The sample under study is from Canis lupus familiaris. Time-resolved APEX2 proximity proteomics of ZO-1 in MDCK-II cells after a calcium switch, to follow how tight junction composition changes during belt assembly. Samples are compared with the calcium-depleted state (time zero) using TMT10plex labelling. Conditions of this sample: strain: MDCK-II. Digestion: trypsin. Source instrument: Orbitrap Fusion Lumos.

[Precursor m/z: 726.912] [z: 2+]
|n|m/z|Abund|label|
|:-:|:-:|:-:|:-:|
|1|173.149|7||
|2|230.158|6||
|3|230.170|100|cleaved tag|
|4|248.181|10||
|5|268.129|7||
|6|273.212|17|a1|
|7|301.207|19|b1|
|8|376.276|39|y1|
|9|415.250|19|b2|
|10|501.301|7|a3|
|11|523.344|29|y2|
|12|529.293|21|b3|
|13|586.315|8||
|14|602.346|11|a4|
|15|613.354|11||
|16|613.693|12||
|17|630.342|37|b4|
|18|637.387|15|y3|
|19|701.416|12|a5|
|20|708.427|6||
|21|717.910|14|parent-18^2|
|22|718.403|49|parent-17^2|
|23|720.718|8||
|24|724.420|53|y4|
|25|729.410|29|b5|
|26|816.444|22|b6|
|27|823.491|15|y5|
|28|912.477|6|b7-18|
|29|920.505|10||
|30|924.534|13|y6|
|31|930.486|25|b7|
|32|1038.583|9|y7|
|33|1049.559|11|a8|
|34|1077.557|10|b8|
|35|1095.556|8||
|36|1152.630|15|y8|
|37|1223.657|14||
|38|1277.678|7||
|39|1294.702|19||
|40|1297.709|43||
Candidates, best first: {"(+229.16)-ANNTVSNFK(+229.16)": "confident, 99%"}
Modifications: a TMT 6/10/11-plex tag on the N-terminus and a TMT 6/10/11-plex tag on K9
Calculated mass: 1451.8138 Da
Intensity explained: 77%
Bonds covered: 8 of 8
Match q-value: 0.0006
From protein: Heat shock protein 105 kDa (HSPH1, A0A8C0PBA6)
Species: Canis lupus
Precursor neutral mass: 1451.809 Da
Termini: one end was not made by the enzyme
Residues the ladder does not order: none